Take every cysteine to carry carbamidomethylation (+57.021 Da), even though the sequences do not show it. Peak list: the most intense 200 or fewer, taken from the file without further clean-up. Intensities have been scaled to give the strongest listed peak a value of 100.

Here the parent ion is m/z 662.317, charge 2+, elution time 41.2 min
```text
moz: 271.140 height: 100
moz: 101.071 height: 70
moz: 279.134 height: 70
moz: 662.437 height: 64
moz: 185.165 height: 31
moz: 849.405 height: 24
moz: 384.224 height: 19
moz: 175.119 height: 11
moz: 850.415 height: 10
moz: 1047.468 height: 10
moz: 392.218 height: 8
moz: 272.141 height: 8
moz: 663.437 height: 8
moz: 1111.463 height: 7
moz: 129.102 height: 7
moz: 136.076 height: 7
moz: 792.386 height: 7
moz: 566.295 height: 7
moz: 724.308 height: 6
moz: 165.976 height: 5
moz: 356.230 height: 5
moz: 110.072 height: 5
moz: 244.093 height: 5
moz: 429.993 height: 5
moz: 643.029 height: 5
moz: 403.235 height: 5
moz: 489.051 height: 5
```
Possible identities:
* LVDM[Oxidation]GPEYLDR [99%]
Molecular formula: C57H90N14O20S; Calculated mass: 1322.6177 Da
Fragment assignments: 136.076 (immonium Y), 175.119 (y1), 185.165 (a2), 403.235 (y3), 566.295 (y4), 792.386 (y6), 849.405 (y7), 850.415 (y7 M+1), 1047.468 (y9-CH4SO), 1111.463 (y9)

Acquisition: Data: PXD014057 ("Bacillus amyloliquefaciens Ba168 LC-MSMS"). The analysed material came from Bacillus amyloliquefaciens. Conditions of this sample: strain: Ba168 (CGMCC 6462); material: culture supernatant proteins; medium: inorganic nitrogen medium (glucose, ammonium sulfate); time: 72 h; extract: ammonium sulfate precipitate, tryptic digest. The enzyme used for digestion was trypsin. The mass spectrometer was Q Exactive.